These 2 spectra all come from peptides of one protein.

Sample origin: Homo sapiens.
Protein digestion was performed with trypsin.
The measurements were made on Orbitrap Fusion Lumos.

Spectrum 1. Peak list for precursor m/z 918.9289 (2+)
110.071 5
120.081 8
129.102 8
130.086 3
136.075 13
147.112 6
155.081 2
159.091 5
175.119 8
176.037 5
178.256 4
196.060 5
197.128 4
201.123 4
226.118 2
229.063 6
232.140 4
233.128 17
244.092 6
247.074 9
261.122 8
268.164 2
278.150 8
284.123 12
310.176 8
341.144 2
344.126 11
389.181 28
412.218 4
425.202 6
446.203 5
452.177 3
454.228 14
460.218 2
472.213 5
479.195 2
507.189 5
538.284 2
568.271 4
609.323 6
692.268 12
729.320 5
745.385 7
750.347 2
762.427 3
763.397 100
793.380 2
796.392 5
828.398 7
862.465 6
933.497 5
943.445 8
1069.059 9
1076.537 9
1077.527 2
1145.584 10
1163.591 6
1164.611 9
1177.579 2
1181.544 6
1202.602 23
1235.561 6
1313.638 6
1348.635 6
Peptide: [Formyl]-M[Oxidation]APYQGPDAVPGALDYK [90%]
What each peak is: y1-H2O 129.10, y1-NH3 130.09, imm. Y 136.08, y1 147.11, int. GP 155.08, b1 176.04, int. VP 197.13, int. PGA 226.12, b2-H2O 229.06, int. PY-CO 233.13, b2 247.07, int. PY 261.12, int. AVP 268.16, int. PDA 284.12, y2 310.18, int. GPDA 341.14, b3 344.13, int. PYQ 389.18, y3 425.20, int. PYQG 446.20, int. PGALD 454.23, int. APYQ 460.22, a4 479.20, b4 507.19, y4 538.28, y5 609.32, b6 692.27, y7-H2O 745.39, y7 763.40, y8 862.47, y9 933.50, y11 1145.58, y12 1202.60, b13-CH4SO 1235.56, y13-NH3 1313.64

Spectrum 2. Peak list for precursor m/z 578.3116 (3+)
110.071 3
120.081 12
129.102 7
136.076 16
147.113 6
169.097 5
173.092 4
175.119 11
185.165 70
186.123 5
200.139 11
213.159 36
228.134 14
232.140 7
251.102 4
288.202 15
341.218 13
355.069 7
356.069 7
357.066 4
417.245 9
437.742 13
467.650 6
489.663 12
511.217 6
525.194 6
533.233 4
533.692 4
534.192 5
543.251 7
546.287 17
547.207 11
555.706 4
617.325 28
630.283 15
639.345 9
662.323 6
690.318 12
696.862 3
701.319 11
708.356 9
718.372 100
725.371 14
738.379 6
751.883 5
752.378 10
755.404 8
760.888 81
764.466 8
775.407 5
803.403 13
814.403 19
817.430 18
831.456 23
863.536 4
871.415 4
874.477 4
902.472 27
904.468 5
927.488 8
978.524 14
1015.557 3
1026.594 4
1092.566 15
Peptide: VLAGDK[Carbamidomethyl]NFITAEELR [90%]
What each peak is: imm. F 120.08, int. TA 173.09, y1 175.12, a2 185.17, b2 213.16, y2 288.20, b4 341.22, y3 417.25, y4 546.29, y5 617.33, y10^2 639.35, y11^2 696.86, y6 718.37, y12^2 725.37, b7-NH3 738.38, y13-H2O^2 751.88, y13-NH3^2 752.38, b7 755.40, y13^2 760.89, y14^2 817.43, y7 831.46, a8 874.48, b8 902.47, y8 978.52, b9 1015.56, y9 1092.57

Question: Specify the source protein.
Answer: Alpha-actinin-4 (ACTN4, O43707).

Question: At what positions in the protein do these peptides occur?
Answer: VLAGDKNFITAEELR (854-868), MAPYQGPDAVPGALDYK (883-899).

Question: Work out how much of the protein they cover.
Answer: Together they cover 32 out of 911 residues (4%).